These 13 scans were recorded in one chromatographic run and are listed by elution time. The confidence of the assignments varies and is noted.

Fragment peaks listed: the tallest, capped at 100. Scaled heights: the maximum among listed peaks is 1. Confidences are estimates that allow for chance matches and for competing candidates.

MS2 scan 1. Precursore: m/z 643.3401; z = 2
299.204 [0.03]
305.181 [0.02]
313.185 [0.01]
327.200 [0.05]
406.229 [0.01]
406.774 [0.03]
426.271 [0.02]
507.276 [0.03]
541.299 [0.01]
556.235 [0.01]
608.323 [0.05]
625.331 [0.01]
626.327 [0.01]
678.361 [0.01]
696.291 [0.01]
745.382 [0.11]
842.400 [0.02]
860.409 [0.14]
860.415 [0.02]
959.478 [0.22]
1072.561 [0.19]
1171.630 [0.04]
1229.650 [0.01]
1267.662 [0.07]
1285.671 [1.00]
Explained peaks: y3 +SAK at 305.181, y4 +T at 406.229, y5 +T at 507.276, y6 +T at 608.323, y7 +H at 745.382, y8 +D at 860.409, y9 +V at 959.478, y10 +I at 1072.561, y11 +V at 1171.630, b4 at 327.200, b5 +V at 426.271, b6 +D at 541.299, b7 +H at 678.361, y8-H2O at 842.400, precursor at 1285.671
Best hit: GGVIVDHTTTSAK [0.99]
Molecular formula: C54H92N16O20
Residues the ladder does not order: S11-K13

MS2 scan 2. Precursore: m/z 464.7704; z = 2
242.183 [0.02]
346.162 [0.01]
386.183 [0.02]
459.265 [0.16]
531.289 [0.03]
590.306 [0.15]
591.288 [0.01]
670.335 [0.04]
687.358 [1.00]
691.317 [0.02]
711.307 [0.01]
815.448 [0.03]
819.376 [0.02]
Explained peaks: y5 at 459.265, y6 +M at 590.306, y7 +P at 687.358, y8 +K at 815.448, b2 +LK at 242.183, y7-NH3 at 670.335
Best hit: LKPMGGAVR [0.99]
Molecular formula: C40H73N13O10S
Residues the ladder does not order: G5-R9

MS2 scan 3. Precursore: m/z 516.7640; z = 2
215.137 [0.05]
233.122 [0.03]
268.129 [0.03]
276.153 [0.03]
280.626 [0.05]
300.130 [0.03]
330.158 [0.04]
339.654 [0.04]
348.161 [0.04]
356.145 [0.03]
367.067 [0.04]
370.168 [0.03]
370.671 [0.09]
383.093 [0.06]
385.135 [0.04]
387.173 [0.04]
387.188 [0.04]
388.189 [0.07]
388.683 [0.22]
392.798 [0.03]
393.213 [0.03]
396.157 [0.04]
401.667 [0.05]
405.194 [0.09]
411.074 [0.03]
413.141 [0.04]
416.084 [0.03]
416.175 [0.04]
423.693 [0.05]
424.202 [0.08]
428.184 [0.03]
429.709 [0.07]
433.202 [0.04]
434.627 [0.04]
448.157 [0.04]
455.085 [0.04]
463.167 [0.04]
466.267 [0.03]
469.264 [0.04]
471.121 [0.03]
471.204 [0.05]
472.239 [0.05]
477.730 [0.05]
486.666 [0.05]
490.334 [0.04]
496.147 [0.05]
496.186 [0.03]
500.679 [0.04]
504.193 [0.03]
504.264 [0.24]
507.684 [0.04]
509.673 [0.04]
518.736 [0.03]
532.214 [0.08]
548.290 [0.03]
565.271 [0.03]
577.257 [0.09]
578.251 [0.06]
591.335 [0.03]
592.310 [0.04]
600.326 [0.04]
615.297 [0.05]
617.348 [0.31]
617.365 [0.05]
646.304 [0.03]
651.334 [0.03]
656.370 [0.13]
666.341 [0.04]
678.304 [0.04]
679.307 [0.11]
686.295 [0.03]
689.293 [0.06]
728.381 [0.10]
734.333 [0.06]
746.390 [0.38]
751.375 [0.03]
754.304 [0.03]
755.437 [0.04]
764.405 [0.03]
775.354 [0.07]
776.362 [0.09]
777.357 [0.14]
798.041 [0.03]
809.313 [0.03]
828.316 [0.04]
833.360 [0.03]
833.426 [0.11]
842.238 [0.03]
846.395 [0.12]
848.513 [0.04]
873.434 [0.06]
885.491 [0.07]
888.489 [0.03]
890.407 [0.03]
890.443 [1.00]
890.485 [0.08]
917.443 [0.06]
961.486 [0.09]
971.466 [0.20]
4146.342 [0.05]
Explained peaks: y2 +EK at 276.153, y3 +E at 405.194, y4 +V at 504.264, y5 +I at 617.348, y6 +E at 746.390, y7 +S at 833.426, y8 +G at 890.443, y9 +A at 961.486, b5 at 416.175, y3-H2O at 387.188, y5-NH3 at 600.326, y6-H2O at 728.381, y9-H2O++ at 472.239
Best hit: AAGSEIVEEK [0.99]
Molecular formula: C43H73N11O18
Residues the ladder does not order: E9-K10

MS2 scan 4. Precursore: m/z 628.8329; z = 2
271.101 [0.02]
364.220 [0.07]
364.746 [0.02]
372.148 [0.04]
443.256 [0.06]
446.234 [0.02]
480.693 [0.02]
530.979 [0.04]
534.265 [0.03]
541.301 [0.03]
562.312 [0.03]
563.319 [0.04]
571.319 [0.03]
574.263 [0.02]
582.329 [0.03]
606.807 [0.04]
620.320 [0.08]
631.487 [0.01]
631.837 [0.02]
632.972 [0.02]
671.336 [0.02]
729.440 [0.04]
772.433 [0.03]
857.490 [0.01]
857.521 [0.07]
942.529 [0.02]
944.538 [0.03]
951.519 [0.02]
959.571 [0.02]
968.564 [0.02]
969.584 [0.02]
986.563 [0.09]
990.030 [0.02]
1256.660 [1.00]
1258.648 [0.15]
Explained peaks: y2 +HD at 271.101, y3 +T at 372.148, y6 +VSI at 671.336, b8 at 772.433, b9++ +I at 443.256, b10 +T at 986.563, b11++ +H at 562.312, b10-H2O at 968.564, precursor-NH3++ at 620.320, precursor at 1256.660
Best hit: RLGSTAVSITHD [0.75] / other [0.25]

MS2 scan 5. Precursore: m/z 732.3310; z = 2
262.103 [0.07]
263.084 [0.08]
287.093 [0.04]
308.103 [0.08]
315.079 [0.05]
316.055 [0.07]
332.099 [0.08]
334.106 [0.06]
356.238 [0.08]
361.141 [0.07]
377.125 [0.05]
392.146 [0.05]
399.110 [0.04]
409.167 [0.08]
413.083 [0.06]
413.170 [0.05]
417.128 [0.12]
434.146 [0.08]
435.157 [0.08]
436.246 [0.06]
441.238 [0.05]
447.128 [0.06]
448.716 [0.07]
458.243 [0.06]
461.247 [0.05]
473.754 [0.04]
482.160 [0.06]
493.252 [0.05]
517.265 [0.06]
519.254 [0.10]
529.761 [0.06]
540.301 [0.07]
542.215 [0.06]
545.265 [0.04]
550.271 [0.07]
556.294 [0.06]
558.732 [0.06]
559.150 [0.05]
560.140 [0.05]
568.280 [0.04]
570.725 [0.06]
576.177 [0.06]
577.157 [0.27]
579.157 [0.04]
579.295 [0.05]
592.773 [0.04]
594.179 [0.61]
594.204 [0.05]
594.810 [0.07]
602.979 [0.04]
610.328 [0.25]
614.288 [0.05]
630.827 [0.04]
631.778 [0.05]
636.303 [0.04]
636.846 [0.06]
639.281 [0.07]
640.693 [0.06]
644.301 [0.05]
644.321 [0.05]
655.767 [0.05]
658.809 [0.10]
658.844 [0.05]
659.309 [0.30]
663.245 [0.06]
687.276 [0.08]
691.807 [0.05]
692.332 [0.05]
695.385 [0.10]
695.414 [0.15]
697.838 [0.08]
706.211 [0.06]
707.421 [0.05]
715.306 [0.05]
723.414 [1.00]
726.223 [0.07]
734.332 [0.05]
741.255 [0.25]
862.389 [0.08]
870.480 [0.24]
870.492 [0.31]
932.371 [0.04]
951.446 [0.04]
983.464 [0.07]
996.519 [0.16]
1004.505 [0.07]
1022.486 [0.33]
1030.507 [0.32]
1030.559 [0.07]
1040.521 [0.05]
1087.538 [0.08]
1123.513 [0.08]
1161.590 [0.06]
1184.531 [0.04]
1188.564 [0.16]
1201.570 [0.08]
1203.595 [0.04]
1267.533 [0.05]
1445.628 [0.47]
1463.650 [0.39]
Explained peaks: y2 +DE at 263.084, y3 +N at 377.125, y4 +G at 434.146, y5 +C(+57.02) at 594.179, y6 +F at 741.255, b6 at 610.328, b7 +I at 723.414, b8 +F at 870.480, b9 +C(+57.02) at 1030.507, b10 +G at 1087.538, b11 +N at 1201.570, b12++ +D at 658.809, y4-NH3 at 417.128, y5-H2O at 576.177, y5-NH3 at 577.157, y11-NH3++ at 631.778, b11-NH3 at 1184.531, b11-NH3++ at 592.773, a7 at 695.414, precursor at 1463.650, int(C(+57.02)GN) at 332.099, int(C(+57.02)GND) at 447.128
Best hit: SPRPTAIFC(+57.02)GNDE [0.99]
Molecular formula: C61H94N18O22S
Residues the ladder does not order: S1-A6

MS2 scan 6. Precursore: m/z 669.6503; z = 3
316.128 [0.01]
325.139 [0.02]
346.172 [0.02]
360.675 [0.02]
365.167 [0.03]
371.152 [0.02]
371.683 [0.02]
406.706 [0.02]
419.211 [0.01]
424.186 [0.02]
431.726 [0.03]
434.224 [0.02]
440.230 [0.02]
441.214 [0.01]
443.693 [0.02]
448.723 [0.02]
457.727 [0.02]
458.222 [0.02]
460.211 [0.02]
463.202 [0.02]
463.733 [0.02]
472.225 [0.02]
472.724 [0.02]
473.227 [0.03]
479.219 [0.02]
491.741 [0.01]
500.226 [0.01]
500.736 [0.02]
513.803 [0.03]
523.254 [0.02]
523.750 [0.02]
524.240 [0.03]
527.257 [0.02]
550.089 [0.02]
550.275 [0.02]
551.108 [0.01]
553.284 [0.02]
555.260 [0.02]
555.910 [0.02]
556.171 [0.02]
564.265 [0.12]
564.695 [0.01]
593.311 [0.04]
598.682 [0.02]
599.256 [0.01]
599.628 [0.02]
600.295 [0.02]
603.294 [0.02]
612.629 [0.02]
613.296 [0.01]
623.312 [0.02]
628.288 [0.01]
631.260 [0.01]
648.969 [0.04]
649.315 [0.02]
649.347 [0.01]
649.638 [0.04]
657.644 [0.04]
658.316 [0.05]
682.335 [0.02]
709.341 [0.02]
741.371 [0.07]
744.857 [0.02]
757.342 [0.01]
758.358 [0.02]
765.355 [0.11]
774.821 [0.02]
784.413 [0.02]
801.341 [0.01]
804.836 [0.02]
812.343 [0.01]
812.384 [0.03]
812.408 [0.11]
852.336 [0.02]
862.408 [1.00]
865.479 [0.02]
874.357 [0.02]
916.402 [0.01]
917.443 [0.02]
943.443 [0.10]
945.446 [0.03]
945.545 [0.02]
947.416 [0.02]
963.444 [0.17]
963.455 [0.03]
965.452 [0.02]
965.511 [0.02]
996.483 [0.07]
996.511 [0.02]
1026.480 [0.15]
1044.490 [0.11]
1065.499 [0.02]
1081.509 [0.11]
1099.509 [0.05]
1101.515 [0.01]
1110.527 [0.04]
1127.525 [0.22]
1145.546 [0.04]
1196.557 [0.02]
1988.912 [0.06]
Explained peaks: y5 at 593.311, y7 +GD at 765.355, y8 +P at 862.408, y9 +T at 963.455, b5 at 500.226, b7 +GA at 628.288, b8 +L at 741.371, b9 +A at 812.408, b9++ at 406.706, b10 +M at 943.443, b10++ at 472.225, b11 +T at 1044.490, b12 +T at 1145.546, b16++ at 758.358, y9-H2O at 945.446, y9-H2O++ at 473.227, y10-H2O++ at 523.750, y10-NH3++ at 524.240, b11-H2O at 1026.480, b12-H2O at 1127.525, b12-H2O++ at 564.265, a9 at 784.413
Best hit: YGAAHGALAMTTPGDTSMVR [0.99]
Molecular formula: C84H135N25O28S2
Residues the ladder does not order: Y1-H5, G6-A7, G14-D15, S17-R20

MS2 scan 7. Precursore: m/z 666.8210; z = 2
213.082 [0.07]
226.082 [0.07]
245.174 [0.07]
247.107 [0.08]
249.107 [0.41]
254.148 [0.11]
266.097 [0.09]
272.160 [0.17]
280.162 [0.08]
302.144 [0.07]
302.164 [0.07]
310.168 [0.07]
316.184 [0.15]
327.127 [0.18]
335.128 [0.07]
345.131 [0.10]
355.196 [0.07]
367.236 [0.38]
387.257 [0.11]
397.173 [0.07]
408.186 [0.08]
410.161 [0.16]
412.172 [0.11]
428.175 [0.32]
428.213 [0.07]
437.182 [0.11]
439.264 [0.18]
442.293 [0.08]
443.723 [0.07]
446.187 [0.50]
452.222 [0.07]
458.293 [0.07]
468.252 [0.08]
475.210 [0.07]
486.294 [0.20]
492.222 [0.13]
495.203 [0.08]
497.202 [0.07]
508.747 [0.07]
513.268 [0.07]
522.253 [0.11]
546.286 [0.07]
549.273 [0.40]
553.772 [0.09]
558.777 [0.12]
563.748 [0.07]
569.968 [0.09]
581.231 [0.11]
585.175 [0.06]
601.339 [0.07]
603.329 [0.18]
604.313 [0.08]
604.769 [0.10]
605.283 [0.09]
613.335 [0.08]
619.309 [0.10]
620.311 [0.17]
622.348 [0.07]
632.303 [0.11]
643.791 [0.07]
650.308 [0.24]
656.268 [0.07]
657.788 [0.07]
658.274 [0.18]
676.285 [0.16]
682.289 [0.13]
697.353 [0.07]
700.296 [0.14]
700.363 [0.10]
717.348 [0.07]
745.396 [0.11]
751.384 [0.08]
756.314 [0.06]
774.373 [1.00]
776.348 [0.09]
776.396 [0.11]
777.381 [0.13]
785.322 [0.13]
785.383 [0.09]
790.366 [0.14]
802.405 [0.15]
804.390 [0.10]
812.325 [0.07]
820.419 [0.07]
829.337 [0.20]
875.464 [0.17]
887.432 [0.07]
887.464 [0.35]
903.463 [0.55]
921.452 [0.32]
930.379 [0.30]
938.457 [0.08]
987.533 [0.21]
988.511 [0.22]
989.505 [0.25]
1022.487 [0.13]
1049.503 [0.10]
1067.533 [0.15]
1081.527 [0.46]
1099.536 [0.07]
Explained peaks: y4 at 439.264, y6 +DY at 717.348, y7 +G at 774.373, y8 +I at 887.464, y9 +T at 988.511, y10++ +Q at 558.777, b4 at 446.187, y10-NH3 at 1099.536, b3-H2O at 327.127, b4-H2O at 428.175, int(TIG-H2O) at 254.148, int(TIG) at 272.160
Best hit: DTQTIGDYVLAH [0.99]
Molecular formula: C58H89N15O21
Residues the ladder does not order: D1-T2, D7-Y8, V9-H12

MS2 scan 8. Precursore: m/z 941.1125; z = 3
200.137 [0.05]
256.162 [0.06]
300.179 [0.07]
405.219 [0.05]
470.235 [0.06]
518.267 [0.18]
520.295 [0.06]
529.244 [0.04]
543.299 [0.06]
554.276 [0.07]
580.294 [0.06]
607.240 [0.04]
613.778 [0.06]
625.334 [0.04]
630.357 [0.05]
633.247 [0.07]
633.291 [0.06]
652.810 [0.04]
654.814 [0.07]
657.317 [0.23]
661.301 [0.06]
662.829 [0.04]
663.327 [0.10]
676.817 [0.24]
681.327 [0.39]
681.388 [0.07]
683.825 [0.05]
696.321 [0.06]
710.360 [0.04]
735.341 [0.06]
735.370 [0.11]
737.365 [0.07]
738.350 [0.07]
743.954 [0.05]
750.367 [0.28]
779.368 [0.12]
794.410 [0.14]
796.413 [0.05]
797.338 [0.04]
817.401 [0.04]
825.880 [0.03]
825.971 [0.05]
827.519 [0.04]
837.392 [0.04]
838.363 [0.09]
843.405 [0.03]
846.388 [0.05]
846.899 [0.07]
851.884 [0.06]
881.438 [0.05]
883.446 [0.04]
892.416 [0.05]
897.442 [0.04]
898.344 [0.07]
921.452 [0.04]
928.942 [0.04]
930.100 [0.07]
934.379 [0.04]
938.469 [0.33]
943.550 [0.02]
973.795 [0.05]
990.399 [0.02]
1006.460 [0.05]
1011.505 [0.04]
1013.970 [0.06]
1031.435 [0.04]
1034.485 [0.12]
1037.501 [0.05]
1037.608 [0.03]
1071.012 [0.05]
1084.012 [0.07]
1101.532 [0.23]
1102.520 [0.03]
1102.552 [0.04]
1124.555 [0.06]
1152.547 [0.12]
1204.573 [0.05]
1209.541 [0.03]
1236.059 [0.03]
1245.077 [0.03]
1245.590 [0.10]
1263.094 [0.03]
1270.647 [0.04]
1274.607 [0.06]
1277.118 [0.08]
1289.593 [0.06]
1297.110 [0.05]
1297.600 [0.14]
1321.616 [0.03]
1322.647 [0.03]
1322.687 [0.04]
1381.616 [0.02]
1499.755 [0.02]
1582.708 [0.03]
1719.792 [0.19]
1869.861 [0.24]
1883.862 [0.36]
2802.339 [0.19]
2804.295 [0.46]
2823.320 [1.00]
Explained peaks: y5 at 518.267, y6 +Y at 681.327, y7 +L at 794.410, y8 +S at 881.438, y9 +G at 938.469, y10 +Y at 1101.532, y12 +GY at 1321.616, y12++ at 661.301, y14 +NF at 1582.708, y16++ +SN at 892.416, y24++ at 1297.110, b6 at 657.317, b11 at 1124.555, b13++ +NN at 676.817, b14++ +F at 750.367, b16 +GY at 1719.792, b19++ +YGS at 1013.970, y6-H2O at 663.327, y9-NH3 at 921.452, y12-NH3++ at 652.810, b11-NH3++ at 554.276, b16-NH3++ at 851.884, b23-NH3++ at 1236.059, a2 at 200.137, y24++ 13C at 1297.600
Best hit: NIADKDPPVSSNNFGYYGSLYNATGR with an M+1 precursor [0.85] / other [0.15]
Molecular formula: C124H182N34O42
Residues the ladder does not order: N1-I2, A3-D6, P7-S10, G15-Y16, N22-R26

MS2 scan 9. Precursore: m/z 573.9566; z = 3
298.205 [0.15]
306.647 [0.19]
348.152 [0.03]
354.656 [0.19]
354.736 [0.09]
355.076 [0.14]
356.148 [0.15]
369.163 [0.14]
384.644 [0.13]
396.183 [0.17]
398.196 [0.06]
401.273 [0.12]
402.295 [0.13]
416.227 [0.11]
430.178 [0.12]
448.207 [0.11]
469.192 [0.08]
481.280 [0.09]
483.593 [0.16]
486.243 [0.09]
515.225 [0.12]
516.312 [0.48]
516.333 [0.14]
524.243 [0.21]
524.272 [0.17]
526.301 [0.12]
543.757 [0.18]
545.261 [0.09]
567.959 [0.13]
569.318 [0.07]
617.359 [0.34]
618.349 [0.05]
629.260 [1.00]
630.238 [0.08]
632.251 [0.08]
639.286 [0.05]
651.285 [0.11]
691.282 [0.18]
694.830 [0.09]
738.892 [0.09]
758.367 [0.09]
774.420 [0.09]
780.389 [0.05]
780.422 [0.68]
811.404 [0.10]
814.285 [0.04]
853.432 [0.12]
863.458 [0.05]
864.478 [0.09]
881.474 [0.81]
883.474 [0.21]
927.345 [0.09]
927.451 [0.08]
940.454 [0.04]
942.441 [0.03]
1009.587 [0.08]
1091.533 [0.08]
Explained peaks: y4 at 516.312, y5 +T at 617.359, y6 +Y at 780.422, y7 +T at 881.474, y12++ at 738.892, b4 at 515.225, b5 +N at 629.260, b8 +PLT at 940.454, y7-H2O at 863.458, b6-H2O++ at 354.656, b11-H2O++ at 651.285, precursor-H2O+++ at 567.959
Best hit: DQDRNPLTYTDLIR [0.99]
Molecular formula: C73H118N22O26
Residues the ladder does not order: D1-Q2, D3-R4, P6-L7, D11-R14

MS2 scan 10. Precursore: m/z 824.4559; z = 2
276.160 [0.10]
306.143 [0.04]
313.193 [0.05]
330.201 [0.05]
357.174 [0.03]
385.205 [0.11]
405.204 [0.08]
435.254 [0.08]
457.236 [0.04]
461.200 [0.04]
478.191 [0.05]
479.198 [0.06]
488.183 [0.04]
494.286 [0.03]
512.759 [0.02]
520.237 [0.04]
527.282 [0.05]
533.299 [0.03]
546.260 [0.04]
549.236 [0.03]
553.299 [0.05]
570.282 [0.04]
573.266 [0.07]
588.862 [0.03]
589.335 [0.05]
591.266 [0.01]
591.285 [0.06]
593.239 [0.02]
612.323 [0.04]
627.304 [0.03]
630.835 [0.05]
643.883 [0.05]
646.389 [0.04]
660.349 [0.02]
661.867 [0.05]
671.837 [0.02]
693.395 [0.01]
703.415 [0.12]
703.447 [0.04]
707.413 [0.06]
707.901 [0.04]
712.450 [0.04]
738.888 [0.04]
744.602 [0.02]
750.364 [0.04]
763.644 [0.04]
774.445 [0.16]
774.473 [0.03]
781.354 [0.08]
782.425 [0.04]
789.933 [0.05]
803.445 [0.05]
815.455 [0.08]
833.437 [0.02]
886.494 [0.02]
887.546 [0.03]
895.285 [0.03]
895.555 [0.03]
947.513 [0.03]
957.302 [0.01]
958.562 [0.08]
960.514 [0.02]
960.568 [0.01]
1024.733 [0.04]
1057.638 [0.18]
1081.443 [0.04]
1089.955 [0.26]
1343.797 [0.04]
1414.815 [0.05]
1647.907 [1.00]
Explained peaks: y3 +ETR at 405.204, y4 +K at 533.299, y5 +L at 646.389, y6 +G at 703.415, y7 +A at 774.445, y8 +L at 887.546, y9 +A at 958.562, y10 +V at 1057.638, y14++ at 707.413, b3 +AYA at 306.143, b5 +GD at 478.191, b6 +I at 591.285, b6-H2O at 573.266, precursor-H2O++ at 815.455, precursor at 1647.907, int(AGDI) at 357.174, int(GDIV) at 385.205
Best hit: AYAGDIVALAGLKETR [0.99]
Molecular formula: C73H122N20O23
Residues the ladder does not order: A1-Y2, G4-D5, E14-R16

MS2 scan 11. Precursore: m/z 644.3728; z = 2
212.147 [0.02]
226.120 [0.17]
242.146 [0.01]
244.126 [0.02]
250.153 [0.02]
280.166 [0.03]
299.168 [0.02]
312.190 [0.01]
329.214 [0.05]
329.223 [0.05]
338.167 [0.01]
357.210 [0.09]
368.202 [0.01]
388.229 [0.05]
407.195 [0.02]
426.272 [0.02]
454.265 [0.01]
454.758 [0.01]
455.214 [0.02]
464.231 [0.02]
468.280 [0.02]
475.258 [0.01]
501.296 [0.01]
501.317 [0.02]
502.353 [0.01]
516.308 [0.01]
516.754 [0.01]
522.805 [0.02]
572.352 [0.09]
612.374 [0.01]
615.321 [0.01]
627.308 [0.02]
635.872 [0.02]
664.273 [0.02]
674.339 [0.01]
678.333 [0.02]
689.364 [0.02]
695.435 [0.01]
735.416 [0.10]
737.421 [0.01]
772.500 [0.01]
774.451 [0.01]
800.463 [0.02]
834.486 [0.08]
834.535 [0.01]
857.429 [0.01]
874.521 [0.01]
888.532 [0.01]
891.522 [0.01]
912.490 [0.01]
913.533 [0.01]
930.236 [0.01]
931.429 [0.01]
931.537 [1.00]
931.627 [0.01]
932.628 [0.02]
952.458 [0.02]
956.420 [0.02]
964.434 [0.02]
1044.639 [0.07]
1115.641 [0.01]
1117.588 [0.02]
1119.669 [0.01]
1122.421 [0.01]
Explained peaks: y4 at 388.229, y5 +L at 501.317, y6 +A at 572.352, y7 +Y at 735.416, y8 +V at 834.486, y9 +P at 931.537, y10 +L at 1044.639, y10++ at 522.805, y11 +A at 1115.641, b3 +ATA at 244.126, b4 +L at 357.210, b5 +P at 454.265, b3-H2O at 226.120, a5 at 426.272, precursor-NH3++ at 635.872
Best hit: ATALPVYALGGVR [0.99]
Molecular formula: C59H98N16O16
Residues the ladder does not order: A1-T2, G10-R13

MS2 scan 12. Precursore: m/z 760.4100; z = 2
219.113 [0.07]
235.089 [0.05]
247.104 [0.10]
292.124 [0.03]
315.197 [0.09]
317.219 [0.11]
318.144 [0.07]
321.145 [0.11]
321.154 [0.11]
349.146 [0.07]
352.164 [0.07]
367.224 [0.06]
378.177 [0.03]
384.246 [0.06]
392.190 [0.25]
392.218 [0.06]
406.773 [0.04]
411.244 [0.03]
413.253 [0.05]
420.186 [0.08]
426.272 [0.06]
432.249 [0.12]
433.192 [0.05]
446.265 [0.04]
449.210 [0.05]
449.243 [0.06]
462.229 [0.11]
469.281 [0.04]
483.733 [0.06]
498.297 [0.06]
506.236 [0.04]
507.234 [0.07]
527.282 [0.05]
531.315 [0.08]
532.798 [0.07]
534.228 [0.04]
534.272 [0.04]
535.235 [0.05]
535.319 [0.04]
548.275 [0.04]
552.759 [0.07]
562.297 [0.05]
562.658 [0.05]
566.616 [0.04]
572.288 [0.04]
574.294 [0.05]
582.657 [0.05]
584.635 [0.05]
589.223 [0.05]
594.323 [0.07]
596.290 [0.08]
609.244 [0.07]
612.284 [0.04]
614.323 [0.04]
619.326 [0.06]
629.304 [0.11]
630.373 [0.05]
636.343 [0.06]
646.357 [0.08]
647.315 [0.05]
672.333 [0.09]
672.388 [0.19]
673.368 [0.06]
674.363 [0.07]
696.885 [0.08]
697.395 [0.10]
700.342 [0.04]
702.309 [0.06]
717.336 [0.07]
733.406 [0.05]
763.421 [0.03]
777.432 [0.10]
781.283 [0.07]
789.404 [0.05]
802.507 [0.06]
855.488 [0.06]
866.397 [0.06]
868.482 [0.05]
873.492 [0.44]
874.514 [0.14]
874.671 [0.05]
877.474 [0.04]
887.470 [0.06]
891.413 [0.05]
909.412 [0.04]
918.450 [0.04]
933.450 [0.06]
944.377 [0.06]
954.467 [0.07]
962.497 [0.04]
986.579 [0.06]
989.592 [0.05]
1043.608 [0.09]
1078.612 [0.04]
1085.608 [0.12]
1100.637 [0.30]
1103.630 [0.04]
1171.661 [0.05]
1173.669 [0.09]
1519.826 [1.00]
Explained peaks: y3 +GIK at 317.219, y4 +D at 432.249, y5 +V at 531.315, y9 at 873.492, y10 +I at 986.579, y11 +G at 1043.608, y12 +G at 1100.637, y13 +A at 1171.661, b4 at 349.146, b5 +A at 420.186, b7 +GG at 534.228, b8 +I at 647.315, b11 +LSA at 918.450, y9-H2O at 855.488, b8-H2O at 629.304, a4 at 321.154, a5 at 392.190, a7 at 506.236
Best hit: GAGYAGGILSAAVDGIK [0.99]
Molecular formula: C67H110N18O22
Residues the ladder does not order: G1-Y4, L9-A11, G15-K17

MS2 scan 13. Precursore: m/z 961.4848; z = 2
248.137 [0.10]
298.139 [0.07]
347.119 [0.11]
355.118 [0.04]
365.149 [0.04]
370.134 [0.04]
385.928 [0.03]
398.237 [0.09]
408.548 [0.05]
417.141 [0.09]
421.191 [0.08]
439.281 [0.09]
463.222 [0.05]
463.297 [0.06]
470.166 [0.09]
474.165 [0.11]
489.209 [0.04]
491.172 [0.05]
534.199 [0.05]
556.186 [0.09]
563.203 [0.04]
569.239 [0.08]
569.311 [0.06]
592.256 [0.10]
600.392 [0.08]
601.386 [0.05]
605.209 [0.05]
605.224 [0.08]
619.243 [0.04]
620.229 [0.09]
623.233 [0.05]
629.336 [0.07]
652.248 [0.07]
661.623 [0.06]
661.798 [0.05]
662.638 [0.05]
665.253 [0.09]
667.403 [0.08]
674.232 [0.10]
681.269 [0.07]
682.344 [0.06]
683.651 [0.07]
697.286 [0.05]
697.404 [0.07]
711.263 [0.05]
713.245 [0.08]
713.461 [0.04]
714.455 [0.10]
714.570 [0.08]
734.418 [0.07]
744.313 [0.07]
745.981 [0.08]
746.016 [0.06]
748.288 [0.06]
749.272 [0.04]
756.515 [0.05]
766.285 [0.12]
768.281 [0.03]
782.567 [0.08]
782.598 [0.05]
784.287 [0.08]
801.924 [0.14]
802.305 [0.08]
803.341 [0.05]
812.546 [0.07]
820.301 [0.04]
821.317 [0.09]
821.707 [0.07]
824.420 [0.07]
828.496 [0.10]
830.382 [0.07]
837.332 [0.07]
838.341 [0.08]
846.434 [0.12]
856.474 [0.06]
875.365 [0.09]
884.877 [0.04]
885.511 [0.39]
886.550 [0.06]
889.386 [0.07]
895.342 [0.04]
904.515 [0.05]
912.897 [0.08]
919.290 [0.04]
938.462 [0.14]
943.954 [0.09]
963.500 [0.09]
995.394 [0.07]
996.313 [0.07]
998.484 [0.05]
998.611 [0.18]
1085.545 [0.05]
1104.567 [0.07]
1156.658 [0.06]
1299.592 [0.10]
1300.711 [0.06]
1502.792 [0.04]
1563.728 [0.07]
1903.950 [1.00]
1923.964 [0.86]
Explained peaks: y6 at 600.392, y7 +I at 713.461, y8 +D at 828.496, y9 +G at 885.511, y10 +L at 998.611, y12 +AS at 1156.658, y14 +SG at 1300.711, y16 +SD at 1502.792, b8 at 766.285, b9 +A at 837.332, b17 at 1563.728, b5-H2O at 489.209, b6-NH3 at 605.224, b8-H2O at 748.288, b8-NH3 at 749.272, b9-NH3 at 820.301, a2 at 248.137, b9 13C at 838.341
Best hit: QFGSSDSGASLGDILGAALR [0.99]
Molecular formula: C81H132N24O30
Residues the ladder does not order: Q1-S4, S5-D6, S7-G8, L15-A17, A18-R20

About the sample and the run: Species of origin: Caulobacter vibrioides NA1000. Peptides were generated by digestion with trypsin. Instrument for these spectra: timsTOF Pro.